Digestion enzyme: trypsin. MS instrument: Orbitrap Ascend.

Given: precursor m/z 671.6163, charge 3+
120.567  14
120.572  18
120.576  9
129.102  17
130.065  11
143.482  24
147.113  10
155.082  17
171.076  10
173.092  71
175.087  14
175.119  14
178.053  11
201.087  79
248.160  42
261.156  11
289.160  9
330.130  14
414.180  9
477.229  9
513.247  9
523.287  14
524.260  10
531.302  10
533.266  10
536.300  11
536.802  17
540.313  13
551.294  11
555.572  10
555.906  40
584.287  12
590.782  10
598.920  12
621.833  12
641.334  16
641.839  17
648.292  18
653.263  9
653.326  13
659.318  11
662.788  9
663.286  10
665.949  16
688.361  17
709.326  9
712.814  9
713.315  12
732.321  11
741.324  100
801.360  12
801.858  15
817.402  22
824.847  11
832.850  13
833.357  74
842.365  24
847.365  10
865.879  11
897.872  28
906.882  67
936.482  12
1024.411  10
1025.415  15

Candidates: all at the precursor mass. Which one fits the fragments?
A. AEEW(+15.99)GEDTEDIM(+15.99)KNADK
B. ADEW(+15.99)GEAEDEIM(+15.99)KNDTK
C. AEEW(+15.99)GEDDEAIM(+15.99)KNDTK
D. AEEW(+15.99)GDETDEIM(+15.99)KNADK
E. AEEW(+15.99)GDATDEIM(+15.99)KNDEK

Best fit: C
Matching b and y ions: 9 for A, 3 for B, 13 for C, 8 for D and 7 for E.

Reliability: 0.90
Marked peaks:
mz,ion
129.102,y1-H2O
147.113,y1
173.092,a2
201.087,b2
248.160,y2
330.130,b3
477.229,y4
524.260,y9-H2O²⁺
533.266,y9²⁺
590.782,y10²⁺
648.292,y11²⁺
688.361,y6-CH4SO
709.326,y13-CH4SO²⁺
712.814,y12²⁺
713.315,y12²⁺ 13C
732.321,y13-H2O²⁺
741.324,y13²⁺
833.357,y14-H2O²⁺
842.365,y14²⁺
897.872,y15-H2O²⁺
906.882,y15²⁺
936.482,y8